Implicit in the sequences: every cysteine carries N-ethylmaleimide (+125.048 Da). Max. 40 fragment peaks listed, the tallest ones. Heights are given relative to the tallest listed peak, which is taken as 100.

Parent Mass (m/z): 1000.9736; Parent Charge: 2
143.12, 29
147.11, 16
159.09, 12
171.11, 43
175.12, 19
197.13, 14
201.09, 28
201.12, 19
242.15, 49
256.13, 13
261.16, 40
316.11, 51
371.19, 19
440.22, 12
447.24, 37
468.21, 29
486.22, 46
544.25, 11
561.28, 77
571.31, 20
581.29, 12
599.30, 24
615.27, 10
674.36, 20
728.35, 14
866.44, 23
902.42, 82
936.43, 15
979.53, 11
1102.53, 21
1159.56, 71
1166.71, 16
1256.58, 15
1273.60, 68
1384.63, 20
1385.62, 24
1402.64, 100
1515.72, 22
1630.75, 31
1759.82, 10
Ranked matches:
1. GLAEDIENGTVCINWNK (confident, 99%)
Intensity explained: 88%
Bond coverage: 14 of 16
Protein: 116 kDa U5 small nuclear ribonucleoprotein component (Dmel\CG4849, Q9VAX8)
Location: 698-714
Organism: Drosophila melanogaster
Measured neutral mass: 1999.933 Da
Ion assignments:
143.12, 29 a2
147.11, 16 y1
159.09, 12 immonium W
171.11, 43 b2
175.12, 19 unassigned
197.13, 14 unassigned
201.09, 28 internal AE
201.12, 19 internal TV
242.15, 49 b3
256.13, 13 unassigned
261.16, 40 y2
316.11, 51 internal AED
371.19, 19 b4
440.22, 12 unassigned
447.24, 37 y3
468.21, 29 b5-H2O
486.22, 46 b5
544.25, 11 y4-NH3
561.28, 77 y4
571.31, 20 a6
581.29, 12 b6-H2O
599.30, 24 b6
615.27, 10 unassigned
674.36, 20 y5
728.35, 14 b7
866.44, 23 unassigned
902.42, 82 y6
936.43, 15 unassigned
979.53, 11 unassigned
1102.53, 21 y8
1159.56, 71 y9
1166.71, 16 unassigned
1256.58, 15 y10-NH3
1273.60, 68 y10
1384.63, 20 y11-H2O
1385.62, 24 y11-NH3
1402.64, 100 y11
1515.72, 22 y12
1630.75, 31 y13
1759.82, 10 unassigned

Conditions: Sample organism: Drosophila melanogaster. Proteins were digested with trypsin. Peptides were fragmented with HCD and the spectra were recorded on Q Exactive Plus.